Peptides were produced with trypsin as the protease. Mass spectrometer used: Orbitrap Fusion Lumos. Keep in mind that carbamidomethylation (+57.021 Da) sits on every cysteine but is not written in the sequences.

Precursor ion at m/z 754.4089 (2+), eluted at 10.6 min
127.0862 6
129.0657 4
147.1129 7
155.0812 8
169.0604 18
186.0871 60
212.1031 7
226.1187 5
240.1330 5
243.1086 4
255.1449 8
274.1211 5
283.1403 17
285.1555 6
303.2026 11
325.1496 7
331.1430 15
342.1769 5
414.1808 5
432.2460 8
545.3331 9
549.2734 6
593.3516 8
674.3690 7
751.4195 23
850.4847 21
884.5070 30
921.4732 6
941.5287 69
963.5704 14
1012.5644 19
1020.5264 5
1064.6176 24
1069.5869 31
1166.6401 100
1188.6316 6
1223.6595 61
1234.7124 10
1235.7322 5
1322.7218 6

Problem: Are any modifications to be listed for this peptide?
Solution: Modifications to report: none.

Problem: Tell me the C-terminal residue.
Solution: Lysine, i.e. K.

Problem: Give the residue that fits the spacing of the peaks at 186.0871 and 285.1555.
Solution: Observed difference: 99.0684. Matching residue: valine (V). Residue mass: 99.0684.

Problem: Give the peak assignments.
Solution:
ion	m/z
int. GP-CO	127.0862
int. GA	129.0657
y1	147.1129
int. GP	155.0812
b2-NH3	169.0604
b2	186.0871
int. GPG	212.1031
int. PGA	226.1187
int. GPGA	283.1403
b3	285.1555
y3	303.2026
b4-NH3	325.1496
b4	342.1769
y4	432.2460
y5	545.3331
b7-H2O	549.2734
y6	674.3690
y8	884.5070
y9	941.5287
y10	1012.5644
y11	1069.5869
y12	1166.6401
y13	1223.6595
y14	1322.7218

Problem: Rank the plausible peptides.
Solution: GQVGPGAGPLELEGVK (confidence 99%)

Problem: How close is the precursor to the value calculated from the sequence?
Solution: The error is -0.6 ppm, given a calculated m/z of 754.4094.

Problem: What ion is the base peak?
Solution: m/z 1166.6401 is labelled y12, which refers to the last 12 residues (PGAGPLELEGVK), charge 1+.

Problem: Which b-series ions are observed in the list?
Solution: b2, b3 and b4.